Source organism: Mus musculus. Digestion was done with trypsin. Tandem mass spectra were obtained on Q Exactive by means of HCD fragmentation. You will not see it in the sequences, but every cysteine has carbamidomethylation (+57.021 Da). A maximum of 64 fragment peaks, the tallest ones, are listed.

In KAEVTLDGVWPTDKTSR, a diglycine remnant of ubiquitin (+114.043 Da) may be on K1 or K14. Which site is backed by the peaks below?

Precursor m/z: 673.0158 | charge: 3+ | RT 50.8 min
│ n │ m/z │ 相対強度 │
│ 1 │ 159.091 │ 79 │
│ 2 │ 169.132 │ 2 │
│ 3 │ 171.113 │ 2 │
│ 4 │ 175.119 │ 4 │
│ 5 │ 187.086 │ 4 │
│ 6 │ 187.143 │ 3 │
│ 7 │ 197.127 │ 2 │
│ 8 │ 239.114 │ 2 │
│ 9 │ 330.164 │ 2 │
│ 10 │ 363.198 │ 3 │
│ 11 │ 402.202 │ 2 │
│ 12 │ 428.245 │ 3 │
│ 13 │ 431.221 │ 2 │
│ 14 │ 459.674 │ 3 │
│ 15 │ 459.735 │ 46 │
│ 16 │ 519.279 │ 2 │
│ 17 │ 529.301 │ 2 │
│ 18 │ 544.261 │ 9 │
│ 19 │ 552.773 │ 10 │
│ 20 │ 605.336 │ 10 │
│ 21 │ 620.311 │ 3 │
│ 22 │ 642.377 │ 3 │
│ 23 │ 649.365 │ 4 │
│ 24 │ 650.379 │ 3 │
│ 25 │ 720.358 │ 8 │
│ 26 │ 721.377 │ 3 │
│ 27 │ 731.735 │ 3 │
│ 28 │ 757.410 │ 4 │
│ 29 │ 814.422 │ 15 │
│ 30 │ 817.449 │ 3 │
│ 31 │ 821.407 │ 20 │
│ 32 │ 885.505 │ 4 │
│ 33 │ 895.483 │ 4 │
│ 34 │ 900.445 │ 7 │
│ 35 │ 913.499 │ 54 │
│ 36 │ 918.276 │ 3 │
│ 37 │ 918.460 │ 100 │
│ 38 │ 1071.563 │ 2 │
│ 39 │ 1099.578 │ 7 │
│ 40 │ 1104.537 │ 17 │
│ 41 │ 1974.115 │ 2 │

The modification resides on K14; written in full, KAEVTLDGVWPTDK[GG]TSR. K14, not K1, is consistent with y7^2+ at 459.735, b9 at 913.499 and y7 at 918.460.

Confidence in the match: 99%
Identified fragments:
* 159.091 = immonium W
* 175.119 = y1
* 330.164 = internal EVT
* 363.198 = y3
* 402.202 = y6-H2O^2+
* 428.245 = b4
* 431.221 = internal K[GG]TS
* 459.735 = y7^2+
* 529.301 = b5
* 544.261 = y8-NH3^2+
* 552.773 = y8^2+
* 605.336 = y4
* 642.377 = b6
* 720.358 = y5
* 757.410 = b7
* 814.422 = b8
* 821.407 = y6
* 885.505 = a9
* 895.483 = b9-H2O
* 900.445 = y7-H2O
* 913.499 = b9
* 918.460 = y7
* 1099.578 = b10
* 1104.537 = y8